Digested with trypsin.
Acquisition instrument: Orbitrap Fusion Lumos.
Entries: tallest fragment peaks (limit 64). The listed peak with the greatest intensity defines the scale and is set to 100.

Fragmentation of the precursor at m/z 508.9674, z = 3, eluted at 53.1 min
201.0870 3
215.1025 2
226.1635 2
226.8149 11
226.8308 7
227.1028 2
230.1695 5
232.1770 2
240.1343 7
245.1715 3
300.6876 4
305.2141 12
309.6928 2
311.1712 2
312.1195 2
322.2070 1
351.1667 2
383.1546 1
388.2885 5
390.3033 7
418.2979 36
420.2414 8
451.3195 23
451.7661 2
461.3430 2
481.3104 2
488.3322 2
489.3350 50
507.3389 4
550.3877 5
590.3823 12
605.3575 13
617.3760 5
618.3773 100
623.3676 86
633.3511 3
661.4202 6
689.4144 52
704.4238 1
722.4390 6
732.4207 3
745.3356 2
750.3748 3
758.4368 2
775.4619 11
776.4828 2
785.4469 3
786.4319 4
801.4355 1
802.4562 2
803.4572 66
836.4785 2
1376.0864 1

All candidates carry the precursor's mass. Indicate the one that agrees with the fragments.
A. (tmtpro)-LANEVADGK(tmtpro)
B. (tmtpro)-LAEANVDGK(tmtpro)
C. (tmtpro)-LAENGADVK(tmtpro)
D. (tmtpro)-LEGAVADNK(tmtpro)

B ((tmtpro)-LAEANVDGK(tmtpro)).

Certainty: 0.99
Fragment matches: internal AE = 201.0870, internal VD = 215.1025, y1++ = 226.1635, cleaved tag = 305.2141, a1 = 390.3033, b1 = 418.2979, y1 = 451.3195, a2 = 461.3430, b2 = 489.3350, a3 = 590.3823, y3-H2O = 605.3575, b3 = 618.3773, y3 = 623.3676, a4 = 661.4202, b4 = 689.4144, y4-H2O = 704.4238, y4 = 722.4390, a5 = 775.4619, b5-H2O = 785.4469, b5-NH3 = 786.4319, b5 = 803.4572, y5 = 836.4785